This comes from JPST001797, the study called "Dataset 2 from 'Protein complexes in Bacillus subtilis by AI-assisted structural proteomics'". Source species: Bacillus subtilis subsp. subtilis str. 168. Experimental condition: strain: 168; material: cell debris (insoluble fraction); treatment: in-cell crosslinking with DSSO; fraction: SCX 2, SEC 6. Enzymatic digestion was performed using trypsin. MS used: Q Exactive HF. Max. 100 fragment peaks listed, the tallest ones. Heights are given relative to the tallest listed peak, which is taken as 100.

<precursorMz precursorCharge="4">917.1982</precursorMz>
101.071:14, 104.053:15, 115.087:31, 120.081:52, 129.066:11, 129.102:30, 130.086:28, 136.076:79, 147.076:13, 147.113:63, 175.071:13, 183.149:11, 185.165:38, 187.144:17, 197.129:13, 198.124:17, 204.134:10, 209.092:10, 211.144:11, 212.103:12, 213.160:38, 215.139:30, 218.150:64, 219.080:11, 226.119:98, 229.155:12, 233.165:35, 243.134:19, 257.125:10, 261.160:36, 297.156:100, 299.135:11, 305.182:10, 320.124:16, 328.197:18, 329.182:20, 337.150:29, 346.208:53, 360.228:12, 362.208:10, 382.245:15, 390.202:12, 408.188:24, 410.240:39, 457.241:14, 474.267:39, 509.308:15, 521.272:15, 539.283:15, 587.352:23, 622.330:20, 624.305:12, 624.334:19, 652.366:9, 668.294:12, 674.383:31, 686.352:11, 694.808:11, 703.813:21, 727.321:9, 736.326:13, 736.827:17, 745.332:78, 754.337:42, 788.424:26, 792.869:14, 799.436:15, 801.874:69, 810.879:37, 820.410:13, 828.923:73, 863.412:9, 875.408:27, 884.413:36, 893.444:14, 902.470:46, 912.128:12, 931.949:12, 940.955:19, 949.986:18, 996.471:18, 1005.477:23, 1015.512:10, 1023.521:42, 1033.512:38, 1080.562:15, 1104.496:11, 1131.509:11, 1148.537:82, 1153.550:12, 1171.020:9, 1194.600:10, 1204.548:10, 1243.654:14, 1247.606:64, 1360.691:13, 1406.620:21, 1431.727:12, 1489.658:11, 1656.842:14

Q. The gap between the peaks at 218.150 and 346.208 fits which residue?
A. A gap of 128.058 fits glutamine (Q), residue mass 128.059.

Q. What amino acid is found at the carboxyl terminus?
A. K, lysine.

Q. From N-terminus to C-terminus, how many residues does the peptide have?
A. Number of residues: 35.

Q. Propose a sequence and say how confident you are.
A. SSYGGIVHDTSSSGATLFIEPQAIVDMNNSLQQAK - 0.99

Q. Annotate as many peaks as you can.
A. {"Imm-Q": 101.071, "Imm-M": 104.053, "Imm-F": 120.081, "internal GA": 129.066, "y1-H2O": 129.102, "y1-NH3": 130.086, "Imm-Y": 136.076, "a2": 147.076, "y1": 147.113, "b2": 175.071, "internal IV-CO": 185.165, "internal TL-CO": 187.144, "internal TL-H2O": 197.129, "internal PQ-CO": 198.124, "internal IV": 213.160, "internal TL": 215.139, "y2": 218.150, "internal PQ": 226.119, "internal LF-CO": 233.165, "internal IE": 243.134, "internal QQ": 257.125, "internal LF": 261.160, "internal PQA": 297.156, "b3-H2O": 320.124, "y3-H2O": 328.197, "y3-NH3": 329.182, "y3": 346.208, "internal TLF": 362.208, "internal FIE": 390.202, "internal PQAI": 410.240, "y4-NH3": 457.241, "y4": 474.267, "internal PQAIV": 509.308, "y5": 587.352, "y11++": 624.305, "internal PQAIVD": 624.334, "b14++": 668.294, "y6": 674.383, "b15-H2O++": 694.808, "b15++": 703.813, "b16-H2O++": 745.332, "b16++": 754.337, "y7": 788.424, "b17-H2O++": 801.874, "b17++": 810.879, "y15-NH3++": 820.410, "y15++": 828.923, "b18-H2O++": 875.408, "b18++": 884.413, "y16++": 893.444, "y8": 902.470, "b19-H2O++": 931.949, "b19++": 940.955, "y17++": 949.986, "b20-H2O++": 996.471, "b20++": 1005.477, "y18++": 1023.521, "y9": 1033.512, "b11": 1104.496, "y10-NH3": 1131.509, "y10": 1148.537, "b23++": 1153.550, "y11": 1247.606, "y12": 1360.691, "b15": 1406.620, "y13": 1431.727, "b16-H2O": 1489.658, "y15": 1656.842}

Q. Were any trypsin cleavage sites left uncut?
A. It has none.

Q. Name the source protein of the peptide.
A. Putative endonuclease MutS2 (mutSB, P94545), residues 207 to 241.

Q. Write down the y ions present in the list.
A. y1, y2, y3, y4, y5, y6, y7, y8, y9, y10, y11, y12, y13, y15, y16, y17 and y18.